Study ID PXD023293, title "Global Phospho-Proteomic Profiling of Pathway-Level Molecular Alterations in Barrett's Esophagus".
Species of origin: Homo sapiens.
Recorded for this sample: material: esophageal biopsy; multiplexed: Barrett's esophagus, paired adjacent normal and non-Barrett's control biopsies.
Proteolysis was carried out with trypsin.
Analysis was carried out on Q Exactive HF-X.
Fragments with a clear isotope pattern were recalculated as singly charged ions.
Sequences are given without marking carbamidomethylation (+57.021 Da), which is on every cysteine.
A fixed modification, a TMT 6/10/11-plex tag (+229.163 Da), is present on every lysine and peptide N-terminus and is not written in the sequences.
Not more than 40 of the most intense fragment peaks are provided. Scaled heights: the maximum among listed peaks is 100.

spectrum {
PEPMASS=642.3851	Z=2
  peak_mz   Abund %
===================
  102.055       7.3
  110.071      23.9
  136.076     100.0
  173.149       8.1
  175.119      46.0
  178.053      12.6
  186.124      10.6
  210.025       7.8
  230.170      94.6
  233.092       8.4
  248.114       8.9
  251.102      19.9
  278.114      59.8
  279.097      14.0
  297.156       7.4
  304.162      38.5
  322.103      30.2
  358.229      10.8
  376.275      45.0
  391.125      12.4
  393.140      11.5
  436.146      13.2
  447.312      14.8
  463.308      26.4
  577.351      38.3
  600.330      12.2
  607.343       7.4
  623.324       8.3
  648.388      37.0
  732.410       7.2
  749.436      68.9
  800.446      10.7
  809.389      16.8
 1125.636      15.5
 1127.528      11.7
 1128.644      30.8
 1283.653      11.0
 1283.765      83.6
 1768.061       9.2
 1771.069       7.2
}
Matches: {"QQNISPLVR": "fairly confident, 90%"}
Monoisotopic mass: 1282.7560 Da | Mass error: -0.3 ppm | Share of listed intensity explained: 26% | Backbone bonds with an ion: 4 of 8 | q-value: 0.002 | Source protein: Tumor necrosis factor ligand superfamily member 10 (TNFSF10, P50591) | Taxon: Homo sapiens | Precursor neutral mass: 1282.756 Da | Order not fixed by the main ion series: Q2-N3, I4-S5, P6-V8
Annotation: 175.119 = y1, 358.229 = b1, 600.330 = b3, 800.446 = b5, 1283.765 = p, 230.170 = whole tag